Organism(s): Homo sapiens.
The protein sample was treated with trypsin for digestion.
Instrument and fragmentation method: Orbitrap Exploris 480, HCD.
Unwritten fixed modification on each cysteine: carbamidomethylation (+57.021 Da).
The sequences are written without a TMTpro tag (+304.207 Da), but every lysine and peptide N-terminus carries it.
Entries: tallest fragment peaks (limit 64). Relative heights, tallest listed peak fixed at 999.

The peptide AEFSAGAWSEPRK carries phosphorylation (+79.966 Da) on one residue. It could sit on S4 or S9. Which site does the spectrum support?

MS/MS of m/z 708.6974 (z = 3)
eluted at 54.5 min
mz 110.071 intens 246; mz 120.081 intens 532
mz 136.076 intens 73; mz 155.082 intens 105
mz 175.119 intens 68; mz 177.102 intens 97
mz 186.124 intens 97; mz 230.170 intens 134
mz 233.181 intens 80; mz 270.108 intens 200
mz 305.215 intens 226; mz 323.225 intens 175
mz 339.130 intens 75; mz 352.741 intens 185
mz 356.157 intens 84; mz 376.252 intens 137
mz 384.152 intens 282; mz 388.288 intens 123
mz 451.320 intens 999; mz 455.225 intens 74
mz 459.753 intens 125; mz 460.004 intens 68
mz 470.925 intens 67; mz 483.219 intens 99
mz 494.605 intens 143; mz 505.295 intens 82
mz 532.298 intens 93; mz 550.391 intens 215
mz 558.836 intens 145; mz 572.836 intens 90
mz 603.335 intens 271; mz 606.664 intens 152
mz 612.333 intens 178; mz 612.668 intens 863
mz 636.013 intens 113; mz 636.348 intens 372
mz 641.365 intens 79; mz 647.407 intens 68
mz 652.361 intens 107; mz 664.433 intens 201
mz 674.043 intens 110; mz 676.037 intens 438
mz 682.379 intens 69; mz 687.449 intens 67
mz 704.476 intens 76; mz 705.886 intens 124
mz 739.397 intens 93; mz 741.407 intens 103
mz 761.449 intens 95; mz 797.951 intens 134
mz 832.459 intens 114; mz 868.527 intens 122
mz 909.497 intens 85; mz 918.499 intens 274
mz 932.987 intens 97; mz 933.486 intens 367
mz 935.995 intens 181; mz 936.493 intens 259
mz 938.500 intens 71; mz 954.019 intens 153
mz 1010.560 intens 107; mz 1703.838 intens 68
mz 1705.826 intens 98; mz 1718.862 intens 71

The site that agrees with b4 at 739.397 and b7 at 938.500 is S9 and not S4. With the modification at S9, the peptide reads AEFSAGAWS[+79.9663]EPRK.

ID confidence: high, 95%
Annotation: imm F (120.081), whole tag (305.215), y3++ (352.741), b1 (376.252), y1 (451.320), b2 (505.295), b3 (652.361), parent-H3PO4+++ (676.037), y3-NH3 (687.449), y3 (704.476), b4 (739.397), b7 (938.500)